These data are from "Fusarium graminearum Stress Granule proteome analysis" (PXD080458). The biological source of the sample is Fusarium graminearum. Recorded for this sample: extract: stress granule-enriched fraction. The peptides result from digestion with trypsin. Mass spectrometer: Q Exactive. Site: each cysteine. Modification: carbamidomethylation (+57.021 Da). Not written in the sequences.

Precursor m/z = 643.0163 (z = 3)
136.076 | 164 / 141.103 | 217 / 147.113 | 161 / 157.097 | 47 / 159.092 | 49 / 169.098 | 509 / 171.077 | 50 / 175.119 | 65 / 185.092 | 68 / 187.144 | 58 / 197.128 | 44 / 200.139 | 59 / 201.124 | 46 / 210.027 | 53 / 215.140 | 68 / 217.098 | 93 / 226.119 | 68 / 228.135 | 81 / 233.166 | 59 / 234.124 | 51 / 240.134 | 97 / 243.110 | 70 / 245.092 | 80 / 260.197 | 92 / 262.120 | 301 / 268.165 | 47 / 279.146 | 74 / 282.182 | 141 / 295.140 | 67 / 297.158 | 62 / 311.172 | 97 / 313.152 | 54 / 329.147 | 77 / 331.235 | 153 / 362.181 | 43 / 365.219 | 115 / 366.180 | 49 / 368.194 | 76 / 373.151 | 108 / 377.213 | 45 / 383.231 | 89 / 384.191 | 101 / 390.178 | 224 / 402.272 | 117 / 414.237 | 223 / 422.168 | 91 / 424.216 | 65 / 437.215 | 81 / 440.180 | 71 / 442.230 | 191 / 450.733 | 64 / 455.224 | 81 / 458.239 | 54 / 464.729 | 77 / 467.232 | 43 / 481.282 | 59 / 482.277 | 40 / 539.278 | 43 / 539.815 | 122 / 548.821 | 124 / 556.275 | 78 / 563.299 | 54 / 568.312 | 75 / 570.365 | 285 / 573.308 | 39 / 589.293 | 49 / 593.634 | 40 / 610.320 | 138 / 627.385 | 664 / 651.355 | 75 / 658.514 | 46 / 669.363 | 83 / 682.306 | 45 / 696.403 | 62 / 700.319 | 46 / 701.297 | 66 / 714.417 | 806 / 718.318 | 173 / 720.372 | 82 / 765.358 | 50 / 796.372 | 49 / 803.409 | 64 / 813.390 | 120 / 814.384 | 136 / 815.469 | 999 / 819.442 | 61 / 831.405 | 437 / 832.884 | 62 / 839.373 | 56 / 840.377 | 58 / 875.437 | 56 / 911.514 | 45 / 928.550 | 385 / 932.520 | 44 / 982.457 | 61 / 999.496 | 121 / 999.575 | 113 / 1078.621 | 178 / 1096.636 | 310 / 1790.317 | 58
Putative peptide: FNQPSSGLPALTSGPAAALK (very high, 99%)
Mods: none; Mass error: +3.1 ppm; Bonds covered: 13 of 19; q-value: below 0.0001; Observed mass: 1926.027 Da
Identified fragments:
mz,ion
141.103,internal-PA-CO
147.113,y1
157.097,internal-PS-CO
169.098,internal-PA
185.092,internal-PS
187.144,internal-LT-CO
197.128,internal-LT-H2O
215.140,internal-LT
226.119,internal-QP
234.124,a2
240.134,internal-PAA
243.110,internal-NQ
245.092,b2-NH3
260.197,y2
262.120,b2
268.165,internal-GLP
282.182,internal-LPA
295.140,internal-QPS-H2O
297.158,internal-GPAA
311.172,internal-PAAA
313.152,internal-QPS
329.147,internal-PSSG
331.235,y3
362.181,a3
373.151,b3-NH3
383.231,internal-PALT
390.178,b3
402.272,y4
442.230,internal-PSSGL
539.815,y12-H2O^2+
548.821,y12^2+
570.365,y6
627.385,y7
696.403,y8-H2O
701.297,b7-NH3
714.417,y8
718.318,b7
803.409,a8
813.390,b8-H2O
814.384,b8-NH3
815.469,y9
831.405,b8
911.514,y10-NH3
928.550,y10
982.457,b10-NH3
999.496,b10
1078.621,y12-H2O
1096.636,y12